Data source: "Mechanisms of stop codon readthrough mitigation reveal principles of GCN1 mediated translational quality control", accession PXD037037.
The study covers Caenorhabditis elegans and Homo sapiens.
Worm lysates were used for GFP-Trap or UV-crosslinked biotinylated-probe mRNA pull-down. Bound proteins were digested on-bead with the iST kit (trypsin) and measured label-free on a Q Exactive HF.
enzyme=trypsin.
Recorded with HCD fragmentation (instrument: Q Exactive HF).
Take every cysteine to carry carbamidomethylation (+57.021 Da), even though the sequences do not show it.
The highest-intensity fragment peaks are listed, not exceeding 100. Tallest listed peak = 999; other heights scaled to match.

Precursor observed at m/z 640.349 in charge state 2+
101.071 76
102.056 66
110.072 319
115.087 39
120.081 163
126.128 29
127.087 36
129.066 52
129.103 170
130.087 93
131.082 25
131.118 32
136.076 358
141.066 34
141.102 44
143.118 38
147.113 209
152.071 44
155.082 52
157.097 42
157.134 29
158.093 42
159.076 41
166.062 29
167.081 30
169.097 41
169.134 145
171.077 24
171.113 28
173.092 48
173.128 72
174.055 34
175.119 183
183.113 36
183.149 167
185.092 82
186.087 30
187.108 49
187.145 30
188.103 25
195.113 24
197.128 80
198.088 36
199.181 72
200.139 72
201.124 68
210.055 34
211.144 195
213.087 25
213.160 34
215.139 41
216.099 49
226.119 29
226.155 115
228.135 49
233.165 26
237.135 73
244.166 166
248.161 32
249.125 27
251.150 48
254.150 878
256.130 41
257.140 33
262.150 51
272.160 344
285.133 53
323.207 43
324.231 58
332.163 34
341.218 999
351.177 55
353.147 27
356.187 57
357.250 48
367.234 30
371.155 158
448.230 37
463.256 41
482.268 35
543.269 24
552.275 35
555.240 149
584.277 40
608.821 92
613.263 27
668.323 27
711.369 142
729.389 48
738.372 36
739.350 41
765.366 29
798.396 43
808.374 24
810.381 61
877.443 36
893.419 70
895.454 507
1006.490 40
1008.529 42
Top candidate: GTIIPSPASDPPK
Conf.: 0.99
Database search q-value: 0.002
Source protein: Ras-related protein rab-11.1 (rab-11.1, O01803)
Residues: 193-205
Organism: Caenorhabditis elegans
Peptide ends: one end was not made by the enzyme
Residues the ladder does not order: G1-T2, P7-D10
Peaks accounted for: y3 (341.22), b3-H2O (254.15), y9 (895.45), b3 (272.16), y1 (147.11), IP internal (211.14), y1-H2O (129.10), IP-CO internal (183.15), y2 (244.17), PASD internal (371.16), PSPASD internal (555.24), y7 (711.37), y2-H2O (226.16), y1-NH3 (130.09), PS internal (185.09), TI-H2O internal (197.13), IIP internal (324.23), y7^2+ (356.19), PA-CO internal (141.10), y8 (798.40), y3-H2O (323.21), y10 (1008.53), PS-CO internal (157.10), TI internal (215.14), PA internal (169.10), b2 (159.08), SPA internal (256.13), y9^2+ (448.23), y9-H2O (877.44), b2-H2O (141.07), PS-H2O internal (167.08), TI-CO internal (187.15), b4-H2O (367.23), a2 (131.08), DP internal (213.09), PP internal (195.11)